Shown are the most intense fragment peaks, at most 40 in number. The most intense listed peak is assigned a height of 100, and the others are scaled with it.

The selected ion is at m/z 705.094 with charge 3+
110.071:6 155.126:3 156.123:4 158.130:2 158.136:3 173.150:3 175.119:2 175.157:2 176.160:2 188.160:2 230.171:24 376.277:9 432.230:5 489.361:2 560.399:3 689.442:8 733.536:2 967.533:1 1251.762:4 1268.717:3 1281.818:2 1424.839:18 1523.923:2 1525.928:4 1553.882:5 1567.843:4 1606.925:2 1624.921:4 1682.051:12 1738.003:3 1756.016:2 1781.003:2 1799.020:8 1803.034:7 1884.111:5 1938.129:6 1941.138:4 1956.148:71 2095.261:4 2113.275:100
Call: [TMT6plex]-SDK[TMT6plex]K[TMT6plex]YDEAIK[TMT6plex] (0.99)
Mods: a TMT 6/10/11-plex tag on the N-terminus, a TMT 6/10/11-plex tag on K3, a TMT 6/10/11-plex tag on K4 and a TMT 6/10/11-plex tag on K10
Elemental formula: C84[13C]16H165N17[15N]4O27
Intensity explained: 55%
Backbone bonds with an ion: 6 of 9
Stretches of unproven order: S1-D2, Y5-D6
Explained peaks:
230.171 → intact tag
376.277 → y1
432.230 → b2
489.361 → y2
560.399 → y3
689.442 → y4
967.533 → y6
1424.839 → b6
1553.882 → b7
1624.921 → b8
1682.051 → y8
1738.003 → b9
2113.275 → precursor

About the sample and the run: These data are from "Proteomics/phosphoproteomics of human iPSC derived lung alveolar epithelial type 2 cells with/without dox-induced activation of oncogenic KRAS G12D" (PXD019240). The sample originates from Homo sapiens. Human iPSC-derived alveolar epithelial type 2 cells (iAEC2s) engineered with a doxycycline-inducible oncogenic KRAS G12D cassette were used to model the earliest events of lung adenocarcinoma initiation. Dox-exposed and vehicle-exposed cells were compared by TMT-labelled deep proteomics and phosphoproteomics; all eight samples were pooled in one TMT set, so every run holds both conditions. Recorded for this sample: strain: iPSC line with NKX2-1 GFP and SFTPC tdTomato reporters; material: iPSC-derived alveolar epithelial type 2 cells; genotype: doxycycline-inducible KRAS G12D in AAVS1; extract: whole proteome; tmt mix: doxycycline vs vehicle. Protease for the digest: trypsin. Source instrument: Q Exactive HF-X. Fragments with a clear isotope pattern were recalculated as singly charged ions.